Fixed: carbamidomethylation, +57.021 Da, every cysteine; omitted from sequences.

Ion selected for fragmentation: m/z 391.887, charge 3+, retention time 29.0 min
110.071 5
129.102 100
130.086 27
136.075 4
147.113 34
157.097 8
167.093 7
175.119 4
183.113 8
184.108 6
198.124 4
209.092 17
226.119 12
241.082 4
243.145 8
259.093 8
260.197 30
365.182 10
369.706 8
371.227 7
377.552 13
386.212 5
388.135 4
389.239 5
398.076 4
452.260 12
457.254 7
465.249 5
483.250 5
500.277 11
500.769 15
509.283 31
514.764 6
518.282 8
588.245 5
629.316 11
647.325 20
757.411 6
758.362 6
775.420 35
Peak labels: 147.11 is y1, 260.20 is y2, 389.24 is y3, 518.28 is y4, 647.33 is y5, 775.42 is y6, 452.26 is y7++, 509.28 is y8++, 157.10 is b1, 130.09 is y1-NH3, 371.23 is y3-H2O, 500.28 is y4-H2O, 629.32 is y5-H2O, 757.41 is y6-H2O, 500.77 is y8-NH3++, 129.10 is a1, 243.15 is a2, 386.21 is precursor-NH3+++, 241.08 is EE-H2O internal, 259.09 is EE internal, 388.14 is EEE internal
Leading candidate: [Carbamyl]-LNKKEEELK
Reliability: confident, 99%
Not ruled out: none close
PTMs: carbamylation on the N-terminus; Elemental formula: C50H88N14O18; Theoretical neutral mass: 1172.6401 Da; Intensity explained: 74%; From protein: Gap junction alpha-1 protein (GJA1, P17302)

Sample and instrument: organism=Homo sapiens. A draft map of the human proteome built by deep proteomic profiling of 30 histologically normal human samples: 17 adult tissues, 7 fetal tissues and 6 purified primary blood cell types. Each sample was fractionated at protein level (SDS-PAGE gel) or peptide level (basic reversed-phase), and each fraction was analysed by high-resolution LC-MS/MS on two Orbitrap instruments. Sample details: clinical group: histologically normal; time: adult; material: spinal cord; extract: basic reversed-phase peptide fractionation; method: basic reversed-phase fractionation, LTQ Orbitrap Elite; fraction: 11. Proteolysis: trypsin. How were the ions fragmented? By HCD.